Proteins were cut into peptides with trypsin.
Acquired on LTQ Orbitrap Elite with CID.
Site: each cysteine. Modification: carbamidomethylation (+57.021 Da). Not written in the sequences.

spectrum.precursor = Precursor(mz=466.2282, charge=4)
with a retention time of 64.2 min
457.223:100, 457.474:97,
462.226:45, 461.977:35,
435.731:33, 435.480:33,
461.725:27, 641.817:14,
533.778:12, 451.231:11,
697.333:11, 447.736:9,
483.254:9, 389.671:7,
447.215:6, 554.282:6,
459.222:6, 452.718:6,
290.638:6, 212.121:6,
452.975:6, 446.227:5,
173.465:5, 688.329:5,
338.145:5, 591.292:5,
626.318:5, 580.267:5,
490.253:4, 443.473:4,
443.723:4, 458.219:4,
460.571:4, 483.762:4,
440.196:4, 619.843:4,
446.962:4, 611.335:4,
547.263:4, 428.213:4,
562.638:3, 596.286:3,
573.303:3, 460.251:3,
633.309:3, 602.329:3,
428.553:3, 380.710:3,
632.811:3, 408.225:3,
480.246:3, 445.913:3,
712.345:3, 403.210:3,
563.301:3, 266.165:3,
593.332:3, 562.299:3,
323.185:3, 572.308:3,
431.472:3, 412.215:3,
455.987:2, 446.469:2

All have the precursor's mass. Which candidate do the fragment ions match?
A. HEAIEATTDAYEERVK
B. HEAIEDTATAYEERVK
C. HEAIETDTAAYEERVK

(C)
Number of matched b and y ions: 9 for A, 10 for B and 12 for C.

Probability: 0.99
Identified fragments: {"y4^2": 266.165, "y6^2": 412.215, "y7^2": 447.736, "y8^2": 483.254, "y9^2": 533.778, "y10^2": 591.292, "y11^2": 641.817, "y11^3": 428.213, "b3": 338.145, "b4": 451.231, "b5": 580.267, "b5^2": 290.638, "y6-18^2": 403.210, "y11-18^2": 632.811, "y12-18^2": 697.333, "b7-18^2": 389.671, "b8-18^2": 440.196, "precursor-18^4": 461.725, "precursor-18^4+i": 461.977, "precursor-18^4+2i": 462.226, "y11-18^2+i": 633.309}